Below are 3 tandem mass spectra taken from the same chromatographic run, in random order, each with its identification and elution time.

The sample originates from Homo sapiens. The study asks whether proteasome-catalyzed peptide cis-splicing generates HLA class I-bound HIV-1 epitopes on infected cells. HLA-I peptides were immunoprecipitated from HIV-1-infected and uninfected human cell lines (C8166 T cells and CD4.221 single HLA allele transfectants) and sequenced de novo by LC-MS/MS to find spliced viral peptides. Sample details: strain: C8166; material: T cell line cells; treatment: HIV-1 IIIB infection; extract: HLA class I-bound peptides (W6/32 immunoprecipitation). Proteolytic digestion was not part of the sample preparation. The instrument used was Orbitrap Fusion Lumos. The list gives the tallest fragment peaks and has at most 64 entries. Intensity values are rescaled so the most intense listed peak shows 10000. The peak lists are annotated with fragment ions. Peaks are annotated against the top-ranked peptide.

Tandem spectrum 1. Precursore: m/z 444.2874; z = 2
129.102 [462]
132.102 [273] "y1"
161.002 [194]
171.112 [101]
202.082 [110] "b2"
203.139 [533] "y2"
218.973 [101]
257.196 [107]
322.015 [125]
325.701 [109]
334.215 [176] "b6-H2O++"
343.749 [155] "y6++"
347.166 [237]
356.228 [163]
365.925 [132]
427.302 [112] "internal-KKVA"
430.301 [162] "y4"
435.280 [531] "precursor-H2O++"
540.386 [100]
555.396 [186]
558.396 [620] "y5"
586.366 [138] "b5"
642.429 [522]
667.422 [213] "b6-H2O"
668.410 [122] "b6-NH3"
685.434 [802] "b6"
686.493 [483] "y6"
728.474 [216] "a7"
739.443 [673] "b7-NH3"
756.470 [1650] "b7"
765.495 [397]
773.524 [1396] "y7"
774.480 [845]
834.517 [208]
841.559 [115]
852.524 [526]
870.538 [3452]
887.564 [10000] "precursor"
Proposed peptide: NSKKKVAL
Est. probability: 99%
RT: 23.9 min

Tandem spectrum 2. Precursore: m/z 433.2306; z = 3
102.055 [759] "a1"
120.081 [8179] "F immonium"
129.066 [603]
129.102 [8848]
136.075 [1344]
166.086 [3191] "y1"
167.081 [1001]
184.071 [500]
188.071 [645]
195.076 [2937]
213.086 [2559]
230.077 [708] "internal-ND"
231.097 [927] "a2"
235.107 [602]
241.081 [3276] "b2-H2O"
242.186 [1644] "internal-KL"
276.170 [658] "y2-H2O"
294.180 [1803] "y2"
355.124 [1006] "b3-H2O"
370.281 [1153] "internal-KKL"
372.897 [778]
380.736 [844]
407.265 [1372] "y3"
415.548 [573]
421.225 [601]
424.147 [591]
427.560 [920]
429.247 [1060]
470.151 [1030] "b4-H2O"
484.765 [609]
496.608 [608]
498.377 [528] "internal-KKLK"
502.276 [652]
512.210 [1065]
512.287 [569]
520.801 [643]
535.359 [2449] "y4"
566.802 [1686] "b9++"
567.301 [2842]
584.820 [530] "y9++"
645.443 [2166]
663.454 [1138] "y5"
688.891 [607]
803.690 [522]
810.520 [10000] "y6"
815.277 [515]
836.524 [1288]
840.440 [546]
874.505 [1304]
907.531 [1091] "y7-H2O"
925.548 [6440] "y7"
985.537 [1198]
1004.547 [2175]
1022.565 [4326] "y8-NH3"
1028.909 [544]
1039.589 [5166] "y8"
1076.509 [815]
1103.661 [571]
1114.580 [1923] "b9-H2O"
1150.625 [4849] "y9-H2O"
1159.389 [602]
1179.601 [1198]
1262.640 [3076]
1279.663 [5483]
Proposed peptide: EENDFKKLKF
Est. probability: 99%
RT: 36.0 min

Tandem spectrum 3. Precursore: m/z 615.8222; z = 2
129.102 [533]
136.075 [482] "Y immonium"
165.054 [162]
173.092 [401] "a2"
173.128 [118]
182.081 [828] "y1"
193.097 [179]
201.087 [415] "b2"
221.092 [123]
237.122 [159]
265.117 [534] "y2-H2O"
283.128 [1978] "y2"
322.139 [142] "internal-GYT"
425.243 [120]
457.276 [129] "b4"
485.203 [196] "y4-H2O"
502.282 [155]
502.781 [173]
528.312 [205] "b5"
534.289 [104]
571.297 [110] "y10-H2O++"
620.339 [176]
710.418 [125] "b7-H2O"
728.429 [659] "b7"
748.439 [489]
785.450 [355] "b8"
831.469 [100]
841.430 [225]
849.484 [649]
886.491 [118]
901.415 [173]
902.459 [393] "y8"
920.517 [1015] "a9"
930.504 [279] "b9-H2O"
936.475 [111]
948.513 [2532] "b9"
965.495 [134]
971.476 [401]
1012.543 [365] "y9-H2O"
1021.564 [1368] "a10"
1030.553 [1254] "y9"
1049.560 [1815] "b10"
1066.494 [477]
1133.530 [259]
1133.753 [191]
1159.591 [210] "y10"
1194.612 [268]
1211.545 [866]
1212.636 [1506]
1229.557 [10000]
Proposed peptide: AEKKASIGYTY
Est. probability: 99%
RT: 28.7 min